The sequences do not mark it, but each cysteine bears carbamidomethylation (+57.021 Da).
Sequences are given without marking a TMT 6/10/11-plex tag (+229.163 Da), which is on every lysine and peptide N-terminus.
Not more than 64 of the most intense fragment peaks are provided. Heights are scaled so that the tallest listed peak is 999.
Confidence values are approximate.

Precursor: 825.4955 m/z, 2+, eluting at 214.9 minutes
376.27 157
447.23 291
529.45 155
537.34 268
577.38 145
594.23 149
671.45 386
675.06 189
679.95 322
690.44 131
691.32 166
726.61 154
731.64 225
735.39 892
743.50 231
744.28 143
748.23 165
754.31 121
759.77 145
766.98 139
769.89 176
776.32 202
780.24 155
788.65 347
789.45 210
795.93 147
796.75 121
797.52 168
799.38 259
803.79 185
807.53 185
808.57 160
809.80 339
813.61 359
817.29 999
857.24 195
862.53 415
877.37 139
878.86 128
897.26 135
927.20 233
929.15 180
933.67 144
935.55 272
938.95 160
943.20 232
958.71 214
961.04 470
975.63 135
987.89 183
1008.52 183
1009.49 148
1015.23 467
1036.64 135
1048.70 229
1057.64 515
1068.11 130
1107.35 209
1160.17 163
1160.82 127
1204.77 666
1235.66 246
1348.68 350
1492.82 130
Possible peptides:
* IYAIGDILEGK (95%)
Molecular formula: C71[13C]8H130N14[15N]2O21
Error: -2.5 ppm
Backbone bonds with an ion: 5 of 10
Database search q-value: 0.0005
From protein: Thioredoxin reductase 1, cytoplasmic (Txnrd1, O89049)
Position in protein: 329-339
Neutral mass: 1648.976 Da
Peptide ends: one end was not made by the enzyme
Peaks accounted for:
862.53	b_6
788.65	y_5
537.34	y_8^2+
376.27	y_1
577.38	b_3
975.63	b_7
690.44	b_4

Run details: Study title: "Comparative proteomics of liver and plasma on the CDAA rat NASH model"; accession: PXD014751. The specimen is from Rattus norvegicus. The sample: strain: Han Wistar (RjHan:WI); time: 12 weeks on diet; diet: CDAA and CSAA animals mixed in one TMT plex. The digesting enzyme was trypsin. Data were collected with CID fragmentation on Orbitrap Fusion Lumos. Fragment masses are of low resolution, good to about 0.5 m/z.